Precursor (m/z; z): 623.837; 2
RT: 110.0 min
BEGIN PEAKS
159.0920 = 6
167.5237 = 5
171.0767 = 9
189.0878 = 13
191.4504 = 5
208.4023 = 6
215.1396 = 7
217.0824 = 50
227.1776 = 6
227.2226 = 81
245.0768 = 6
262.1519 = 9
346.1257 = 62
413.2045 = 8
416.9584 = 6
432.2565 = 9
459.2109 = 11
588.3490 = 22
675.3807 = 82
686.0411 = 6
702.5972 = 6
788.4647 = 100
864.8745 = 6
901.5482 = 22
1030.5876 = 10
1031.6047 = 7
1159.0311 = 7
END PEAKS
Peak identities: 262.1519: y2 +SR, 432.2565: y4 +GL, 588.3490: y6 +GV, 675.3807: y7 +S, 788.4647: y8 +L, 901.5482: y9 +I, 1030.5876: y10 +E, 217.0824: b2 +TD, 346.1257: b3 +E, 459.2109: b4 +I, 189.0878: a2, 227.1776: internal-IL, 245.0768: internal-DE
Best candidate: TDEILSGVGLSR (99%)
Mods: none | Elemental formula: C52H91N15O20 | Calculated monoisotopic mass: 1245.6565 Da | Bond coverage: 7 of 11 | Taxon: Danio rerio | Order taken from the database: T1-D2, G7-V8, G9-L10, S11-R12

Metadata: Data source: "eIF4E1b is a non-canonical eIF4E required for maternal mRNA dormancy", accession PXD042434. The specimen is from Danio rerio. Proteins were subjected to digestion with trypsin. Spectra were acquired by HCD fragmentation.